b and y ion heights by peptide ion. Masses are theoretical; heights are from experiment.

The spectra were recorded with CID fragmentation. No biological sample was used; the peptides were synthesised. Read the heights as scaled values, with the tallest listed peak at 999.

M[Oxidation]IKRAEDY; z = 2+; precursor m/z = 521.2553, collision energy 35
> 182.081 90 y1
> 261.127 30 b2
> 297.108 70 y2
> 373.205 90 b6 2+
> 389.222 60 b3
> 391.196 30 y6 2+
> 426.151 30 y3
> 430.718 999 b7 2+
> 447.738 20 y7 2+
> 497.188 80 y4
> 545.323 50 b4
> 616.360 30 b5
> 653.289 130 y5
> 745.403 40 b6
> 781.384 110 y6
> 860.429 50 b7
> 894.468 20 y7

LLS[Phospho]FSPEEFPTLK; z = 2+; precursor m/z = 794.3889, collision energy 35
> 227.175 20 b2
> 260.197 10 y2
> 361.245 20 y3
> 394.174 70 b3
> 458.297 280 y4
> 480.755 60 y8 2+
> 524.271 270 y9 2+
> 541.242 10 b4
> 597.806 10 y10 2+
> 605.366 320 y5
> 628.274 100 b5
> 681.305 50 y11 2+
> 725.327 30 b6
> 734.408 110 y6
> 737.847 40 y12 2+
> 854.370 20 b7
> 863.451 40 y7
> 960.504 999 y8
> 983.412 40 b8
> 1047.536 470 y9
> 1130.481 20 b9
> 1194.604 100 y10
> 1361.602 130 y11
> 1441.665 30 b12

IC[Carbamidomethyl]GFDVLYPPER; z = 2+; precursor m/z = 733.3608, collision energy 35
> 274.122 20 b2
> 331.143 10 b3
> 401.214 20 y3
> 478.212 10 b4
> 498.267 999 y4
> 593.239 40 b5
> 661.330 220 y5
> 676.819 30 y11 2+
> 692.307 70 b6
> 774.414 140 y6
> 805.391 100 b7
> 873.483 40 y7
> 968.455 420 b8
> 988.510 50 y8
> 1192.600 90 y10

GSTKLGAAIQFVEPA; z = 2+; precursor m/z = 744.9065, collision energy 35
> 316.150 70 y3
> 374.203 10 b4
> 415.219 10 y4
> 487.287 50 b5
> 537.801 20 b11 2+
> 544.309 50 b6
> 562.287 80 y5
> 587.335 50 b12 2+
> 615.346 110 b7
> 622.356 20 y12 2+
> 651.856 230 b13 2+
> 672.880 60 y13 2+
> 686.383 140 b8
> 690.346 340 y6
> 700.383 120 b14 2+
> 716.396 10 y14 2+
> 799.467 440 b9
> 803.430 60 y7
> 874.467 30 y8
> 927.526 170 b10
> 945.504 30 y9
> 1002.525 60 y10
> 1074.594 100 b11
> 1115.609 50 y11
> 1173.663 410 b12
> 1302.705 999 b13

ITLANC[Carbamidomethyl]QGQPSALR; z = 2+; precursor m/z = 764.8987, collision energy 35
> 288.203 40 y2
> 359.240 30 y3
> 399.260 30 b4
> 446.272 20 y4
> 513.303 40 b5
> 543.325 999 y5
> 565.772 40 y10 2+
> 601.291 60 y11 2+
> 657.833 390 y12 2+
> 671.383 80 y6
> 673.334 30 b6
> 708.357 50 y13 2+
> 728.405 200 y7
> 801.392 40 b7
> 856.464 120 y8
> 858.414 40 b8
> 986.472 310 b9
> 1016.494 120 y9
> 1083.525 10 b10
> 1130.537 160 y10
> 1170.557 20 b11
> 1201.574 70 y11
> 1241.594 30 b12
> 1314.658 20 y12
> 1354.678 40 b13

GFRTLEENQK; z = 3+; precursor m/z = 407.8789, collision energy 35
> 147.113 80 y1
> 205.097 70 b2
> 231.627 20 b4 2+
> 259.632 30 y4 2+
> 275.171 300 y2
> 288.169 300 b5 2+
> 324.153 90 y5 2+
> 352.690 330 b6 2+
> 361.198 80 b3
> 380.695 480 y6 2+
> 389.214 999 y3
> 417.211 50 b7 2+
> 431.219 40 y7 2+
> 462.246 140 b4
> 474.233 60 b8 2+
> 509.270 609 y8 2+
> 518.257 719 y4
> 538.262 300 b9 2+
> 575.330 250 b5
> 582.804 80 y9 2+
> 647.299 500 y5
> 704.373 60 b6
> 760.384 10 y6